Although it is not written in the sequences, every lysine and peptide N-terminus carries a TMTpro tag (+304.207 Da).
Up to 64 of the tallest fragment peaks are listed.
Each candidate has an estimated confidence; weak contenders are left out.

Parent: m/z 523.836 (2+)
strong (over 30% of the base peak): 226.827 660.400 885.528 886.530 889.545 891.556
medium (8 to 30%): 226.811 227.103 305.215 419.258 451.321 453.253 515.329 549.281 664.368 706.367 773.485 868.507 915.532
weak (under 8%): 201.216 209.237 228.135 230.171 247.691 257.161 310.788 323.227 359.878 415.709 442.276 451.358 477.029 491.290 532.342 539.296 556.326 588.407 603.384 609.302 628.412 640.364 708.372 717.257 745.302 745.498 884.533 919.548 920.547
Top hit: NLAGIVR
Conf.: 90%
Runners-up: none found
Mods: only the fixed ones
Chemical formula: C40[13C]7H84N12[15N]2O12
Backbone bonds with an ion: 5 of 6
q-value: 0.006
Order not shown by the fragments: V6-R7
Peak identities: y(5) at 515.33 | y(6) at 628.41 | b(1) at 419.26 | b(2) at 532.34 | b(3) at 603.38 | b(4) at 660.40 | b(5) at 773.49 | y(2)-NH3 at 257.16 | tag ion at 305.22

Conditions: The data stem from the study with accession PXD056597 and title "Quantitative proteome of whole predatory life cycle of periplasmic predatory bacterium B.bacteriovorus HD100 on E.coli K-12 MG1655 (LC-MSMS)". This sample is of Bdellovibrio bacteriovorus HD100 origin. The sample: strain: HD100 and K-12 MG1655; material: cell pellet; genotype: wild type; medium: Ca/HEPES buffer. Digested with trypsin. Instrument: Orbitrap Fusion Lumos.